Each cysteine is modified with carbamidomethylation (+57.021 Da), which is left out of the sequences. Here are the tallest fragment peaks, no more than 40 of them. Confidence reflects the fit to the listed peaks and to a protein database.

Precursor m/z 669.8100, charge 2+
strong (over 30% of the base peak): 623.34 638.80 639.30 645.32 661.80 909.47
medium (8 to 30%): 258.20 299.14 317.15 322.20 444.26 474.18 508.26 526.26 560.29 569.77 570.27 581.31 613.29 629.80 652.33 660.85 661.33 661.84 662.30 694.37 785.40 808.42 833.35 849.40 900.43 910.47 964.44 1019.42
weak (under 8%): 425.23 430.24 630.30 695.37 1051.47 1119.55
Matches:
#1 DNSLTNAGTGSSSK (90%)
Modified residues: none | Matched intensity: 29% | Bond coverage: 5 of 13 | Source protein: Ras-like protein 1 (RAS1, P01119) | Residues: 215-228 | Observed mass: 1337.605 Da | Residues the ladder does not order: D1-S3, G8-K14
Matched peaks: 299.14 b3-H2O; 317.15 b3; 430.24 b4; 623.34 y7; 645.32 b6; 660.85 precursor-H2O++; 694.37 y8; 695.37 y8 13C; 808.42 y9; 909.47 y10; 910.47 y10 13C

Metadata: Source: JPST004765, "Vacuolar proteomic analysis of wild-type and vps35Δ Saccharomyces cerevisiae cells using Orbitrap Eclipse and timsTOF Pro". Species of origin: Saccharomyces cerevisiae. Sample details: strain: BY4741; material: isolated vacuoles; genotype: wild type; time: stationary phase. Cleaved with trypsin. The fragment scans are low resolution (about ±0.5 m/z).